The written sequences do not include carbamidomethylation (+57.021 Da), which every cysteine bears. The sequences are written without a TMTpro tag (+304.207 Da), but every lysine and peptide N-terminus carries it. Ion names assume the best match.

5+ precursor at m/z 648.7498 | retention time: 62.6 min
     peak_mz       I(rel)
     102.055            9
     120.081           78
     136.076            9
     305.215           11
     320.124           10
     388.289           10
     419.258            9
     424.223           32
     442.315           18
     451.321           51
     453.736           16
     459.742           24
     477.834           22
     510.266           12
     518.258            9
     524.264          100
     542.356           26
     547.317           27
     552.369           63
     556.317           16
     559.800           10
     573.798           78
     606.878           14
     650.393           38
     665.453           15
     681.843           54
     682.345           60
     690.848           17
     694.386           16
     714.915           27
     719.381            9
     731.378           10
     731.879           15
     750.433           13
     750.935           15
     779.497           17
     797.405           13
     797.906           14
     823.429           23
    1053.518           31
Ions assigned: 102.055 (imm E); 120.081 (imm F); 136.076 (imm Y); 305.215 (whole tag); 419.258 (b1); 424.223 (b4^2+); 442.315 (y2^2+); 451.321 (y1); 459.742 (b5^2+); 477.834 (y3^2+); 524.264 (b6^2+); 542.356 (y4^2+); 556.317 (b2); 573.798 (b7^2+); 606.878 (y5^2+); 650.393 (y6^2+); 681.843 (b9-H2O^2+); 682.345 (b9-H2O^2+ 13C); 690.848 (b9^2+); 714.915 (y7^2+); 719.381 (b3); 731.378 (b10-H2O^2+); 731.879 (b10-H2O^2+ 13C); 750.433 (y8^2+); 750.935 (y8^2+ 13C); 797.405 (b11^2+); 797.906 (b11^2+ 13C)
First choice: NHYQAEVFSVNFAESEEAKK, probability 0.99
Chemical formula: C127[13C]21H226N30[15N]6O44
Theoretical neutral mass: 3238.7080 Da

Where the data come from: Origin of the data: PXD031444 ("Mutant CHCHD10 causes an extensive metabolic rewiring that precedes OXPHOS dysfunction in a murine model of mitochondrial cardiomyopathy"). Sampled organism(s): Mus musculus. Conditions of this sample: material: heart. Cleavage enzyme: trypsin. MS2 spectra: HCD, acquired on Orbitrap Fusion Lumos.